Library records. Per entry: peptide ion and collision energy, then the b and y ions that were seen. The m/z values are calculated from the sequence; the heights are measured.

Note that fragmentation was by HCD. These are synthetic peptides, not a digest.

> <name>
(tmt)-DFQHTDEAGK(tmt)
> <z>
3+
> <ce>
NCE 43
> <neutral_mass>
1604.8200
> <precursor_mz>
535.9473
#Mass	Relative intensity	assignment
345.197	42	b1
376.276	14	y1
379.195	13	b4++
429.719	8	b5++
433.297	47	y2
487.232	14	b6++
492.266	47	b2
493.759	1	y7++
504.334	40	y3
551.754	3	b7++
620.324	100	b3
633.377	24	y4
748.404	19	y5
757.383	4	b4
849.452	9	y6

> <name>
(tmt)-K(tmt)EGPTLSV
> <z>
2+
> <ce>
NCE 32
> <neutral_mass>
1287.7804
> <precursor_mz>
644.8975
#Mass	Relative intensity	assignment
118.086	1	y1
205.118	10	y2
318.202	2	y3
435.776	7	b4++
486.300	64	b5++
516.303	2	y5
542.842	100	b6++
573.324	3	y6
586.358	84	b7++
702.367	1	y7
716.471	7	b2
773.492	5	b3
971.593	4	b5
1084.677	2	b6

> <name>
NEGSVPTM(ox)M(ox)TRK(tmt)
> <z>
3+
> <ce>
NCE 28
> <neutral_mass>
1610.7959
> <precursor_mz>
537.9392
#Mass	Relative intensity	assignment
244.093	22	b2
301.114	5	b3
388.146	5	b4
487.215	1	b5
514.775	2	y6++
563.302	100	y7++
612.836	16	y8++
656.352	15	y9++
684.862	74	y10++
749.384	2	y11++

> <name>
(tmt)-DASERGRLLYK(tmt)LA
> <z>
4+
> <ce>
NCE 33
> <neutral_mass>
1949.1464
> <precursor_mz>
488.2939
#Mass	Relative intensity	assignment
203.139	10	y2
334.516	6	b7+++
345.197	41	b1
372.210	1	b8+++
394.709	4	b5++
409.905	2	b9+++
416.234	7	b2
440.289	16	y9+++
464.260	3	b10+++
483.303	3	y10+++
503.266	7	b3
512.314	5	y11+++
535.993	100	y12+++
560.397	11	y3
581.879	12	y8++
583.346	3	b11+++
632.309	6	b4
695.886	5	b10++
723.460	5	y4
724.451	3	y10++
836.544	2	y5